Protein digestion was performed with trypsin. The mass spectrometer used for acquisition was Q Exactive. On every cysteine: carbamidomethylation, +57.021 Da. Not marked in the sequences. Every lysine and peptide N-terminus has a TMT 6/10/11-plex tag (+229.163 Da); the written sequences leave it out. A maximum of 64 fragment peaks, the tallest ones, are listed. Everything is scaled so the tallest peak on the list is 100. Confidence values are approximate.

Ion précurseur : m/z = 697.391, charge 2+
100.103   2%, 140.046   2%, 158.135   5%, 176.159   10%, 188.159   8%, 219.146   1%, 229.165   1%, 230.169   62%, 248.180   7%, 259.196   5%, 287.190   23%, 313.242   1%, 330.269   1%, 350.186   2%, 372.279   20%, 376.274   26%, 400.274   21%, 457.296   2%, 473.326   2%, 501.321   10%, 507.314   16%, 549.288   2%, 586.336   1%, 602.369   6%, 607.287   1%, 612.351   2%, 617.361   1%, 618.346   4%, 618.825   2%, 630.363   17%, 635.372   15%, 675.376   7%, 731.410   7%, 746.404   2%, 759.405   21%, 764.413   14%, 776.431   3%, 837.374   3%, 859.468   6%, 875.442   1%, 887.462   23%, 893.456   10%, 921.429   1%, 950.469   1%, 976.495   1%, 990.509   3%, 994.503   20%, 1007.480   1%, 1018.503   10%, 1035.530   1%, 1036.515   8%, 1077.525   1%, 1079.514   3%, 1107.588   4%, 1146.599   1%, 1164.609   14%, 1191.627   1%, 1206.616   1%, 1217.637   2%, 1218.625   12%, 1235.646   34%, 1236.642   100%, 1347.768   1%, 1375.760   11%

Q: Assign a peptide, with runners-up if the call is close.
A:
1. GITEEQMK (confident, 99%)

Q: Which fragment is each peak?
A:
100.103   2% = none, 140.046   2% = none, 158.135   5% = none, 176.159   10% = none, 188.159   8% = none, 219.146   1% = none, 229.165   1% = none, 230.169   62% = whole tag, 248.180   7% = none, 259.196   5% = a1, 287.190   23% = b1, 313.242   1% = none, 330.269   1% = none, 350.186   2% = none, 372.279   20% = a2, 376.274   26% = y1, 400.274   21% = b2, 457.296   2% = none, 473.326   2% = a3, 501.321   10% = b3, 507.314   16% = y2, 549.288   2% = none, 586.336   1% = none, 602.369   6% = a4, 607.287   1% = none, 612.351   2% = b4-H2O, 617.361   1% = y3-H2O, 618.346   4% = y3-NH3, 618.825   2% = none, 630.363   17% = b4, 635.372   15% = y3, 675.376   7% = none, 731.410   7% = a5, 746.404   2% = y4-H2O, 759.405   21% = b5, 764.413   14% = y4, 776.431   3% = none, 837.374   3% = none, 859.468   6% = a6, 875.442   1% = y5-H2O, 887.462   23% = b6, 893.456   10% = y5, 921.429   1% = none, 950.469   1% = none, 976.495   1% = y6-H2O, 990.509   3% = a7, 994.503   20% = y6, 1007.480   1% = none, 1018.503   10% = b7, 1035.530   1% = none, 1036.515   8% = none, 1077.525   1% = none, 1079.514   3% = none, 1107.588   4% = y7, 1146.599   1% = none, 1164.609   14% = none, 1191.627   1% = none, 1206.616   1% = none, 1217.637   2% = none, 1218.625   12% = none, 1235.646   34% = none, 1236.642   100% = none, 1347.768   1% = none, 1375.760   11% = none

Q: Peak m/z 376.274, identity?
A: That peak, m/z 376.274, is y1: the last residue (K), charge 1+.

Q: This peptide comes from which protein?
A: Alpha actinin (NEMVEDRAFT_v1g206855, A7S4X0), residues 746 to 753; it is shared, with other genes numbering 1.

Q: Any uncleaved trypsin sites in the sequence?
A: Count: 0.

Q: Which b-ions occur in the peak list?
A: b1, b2, b3, b4, b5, b6 and b7.